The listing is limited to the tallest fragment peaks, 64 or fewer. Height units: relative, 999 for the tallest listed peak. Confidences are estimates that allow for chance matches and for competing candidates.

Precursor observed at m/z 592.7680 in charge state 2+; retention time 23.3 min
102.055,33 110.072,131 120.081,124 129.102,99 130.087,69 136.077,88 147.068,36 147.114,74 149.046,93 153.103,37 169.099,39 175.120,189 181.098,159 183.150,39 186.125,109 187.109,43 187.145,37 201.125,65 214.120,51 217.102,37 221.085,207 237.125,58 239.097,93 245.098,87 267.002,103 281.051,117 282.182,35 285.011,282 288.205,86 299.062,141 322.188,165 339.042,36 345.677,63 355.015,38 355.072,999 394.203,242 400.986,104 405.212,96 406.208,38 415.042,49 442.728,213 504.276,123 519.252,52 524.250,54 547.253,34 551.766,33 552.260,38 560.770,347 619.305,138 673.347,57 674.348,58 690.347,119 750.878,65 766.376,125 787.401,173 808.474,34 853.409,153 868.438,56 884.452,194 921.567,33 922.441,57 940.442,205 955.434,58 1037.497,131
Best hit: M(+15.99)PSSFDVTER (99%)
Modifications: oxidation on M1; Monoisotopic mass: 1183.5179 Da; Precursor mass error: +3.0 ppm; Share of listed intensity explained: 29%; Bonds covered: 8 of 9; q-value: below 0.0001; Species: Saccharomyces cerevisiae; Order not shown by the fragments: T8-E9
What each peak is: y1 at 175.120; y3 at 405.212; y4 at 504.276; y5 at 619.305; y6 at 766.376; y7 at 853.409; y8 at 940.442; y9 at 1037.497; y9++ at 519.252; b2 at 245.098; y8-H2O at 922.441; b2-CH4SO at 181.098; a2 at 217.102; prec-CH4SO++ at 560.770; imm. E at 102.055; imm. F at 120.081

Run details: The analysed material came from Saccharomyces cerevisiae. The digest was prepared with trypsin. The fragments were produced by HCD.